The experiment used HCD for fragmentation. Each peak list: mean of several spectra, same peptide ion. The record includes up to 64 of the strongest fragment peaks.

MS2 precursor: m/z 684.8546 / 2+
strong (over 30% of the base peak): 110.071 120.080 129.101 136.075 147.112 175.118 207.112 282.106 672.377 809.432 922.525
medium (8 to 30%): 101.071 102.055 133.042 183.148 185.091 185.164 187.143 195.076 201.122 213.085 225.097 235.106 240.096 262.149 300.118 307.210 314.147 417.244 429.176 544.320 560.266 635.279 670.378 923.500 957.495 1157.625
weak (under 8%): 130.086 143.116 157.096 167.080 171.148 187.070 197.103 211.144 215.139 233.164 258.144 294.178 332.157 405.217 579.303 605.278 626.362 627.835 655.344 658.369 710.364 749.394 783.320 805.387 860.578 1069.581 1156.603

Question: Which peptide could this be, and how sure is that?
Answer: DPSFLHQQQLR (very high)

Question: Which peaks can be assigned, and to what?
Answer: {"y1 +R": 175.118, "y4 +QQL": 544.320, "y5 +Q": 672.377, "y6 +H": 809.432, "y6++": 405.217, "y7 +L": 922.525, "y8 +F": 1069.581, "y9 +S": 1156.603, "b2 +DP": 213.085, "b3 +S": 300.118, "b5 +FL": 560.266, "y5-NH3": 655.344, "b2-H2O": 195.076, "b3-H2O": 282.106, "b4-H2O": 429.176, "a2": 185.091, "internal-SF-CO": 207.112, "internal-SF": 235.106, "internal-PSF-H2O": 314.147, "internal-PSF": 332.157, "internal-PSFLHQ": 710.364, "imm(Q)": 101.071, "imm(H)": 110.071, "imm(F)": 120.080, "y9 M+1": 1157.625}